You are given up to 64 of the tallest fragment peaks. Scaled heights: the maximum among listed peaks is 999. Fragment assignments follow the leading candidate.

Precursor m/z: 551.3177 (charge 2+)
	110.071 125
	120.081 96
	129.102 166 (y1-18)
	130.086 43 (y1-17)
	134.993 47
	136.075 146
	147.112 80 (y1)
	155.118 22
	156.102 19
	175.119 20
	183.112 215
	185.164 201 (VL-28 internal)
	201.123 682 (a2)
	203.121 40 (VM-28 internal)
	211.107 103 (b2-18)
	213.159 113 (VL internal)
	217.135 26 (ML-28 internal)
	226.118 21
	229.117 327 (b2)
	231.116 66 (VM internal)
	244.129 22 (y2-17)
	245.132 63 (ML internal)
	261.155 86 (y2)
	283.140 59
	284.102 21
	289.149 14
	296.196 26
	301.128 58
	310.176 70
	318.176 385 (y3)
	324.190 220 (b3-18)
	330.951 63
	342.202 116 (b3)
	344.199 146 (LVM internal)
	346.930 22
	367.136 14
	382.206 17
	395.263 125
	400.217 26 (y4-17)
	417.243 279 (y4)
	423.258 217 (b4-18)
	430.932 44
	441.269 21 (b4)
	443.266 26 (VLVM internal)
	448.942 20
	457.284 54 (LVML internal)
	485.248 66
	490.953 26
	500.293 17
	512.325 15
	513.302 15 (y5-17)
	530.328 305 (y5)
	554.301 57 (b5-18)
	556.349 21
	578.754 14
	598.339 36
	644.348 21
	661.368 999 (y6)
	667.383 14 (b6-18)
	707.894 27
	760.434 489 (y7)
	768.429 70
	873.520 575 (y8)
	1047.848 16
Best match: EVLVMLVGNK, probability 99%
Modified residues: none
Elemental formula: C49H88N12O14S
Monoisotopic mass: 1100.6264 Da
Cleavages seen: 8 of 9
Protein: Ras-related protein Rab-17 (RAB17, Q9H0T7)
Residues: 124-133
Taxon: Homo sapiens
Precursor neutral mass: 1100.621 Da

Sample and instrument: Taxonomy: Homo sapiens. MS/MS fragmentation: HCD.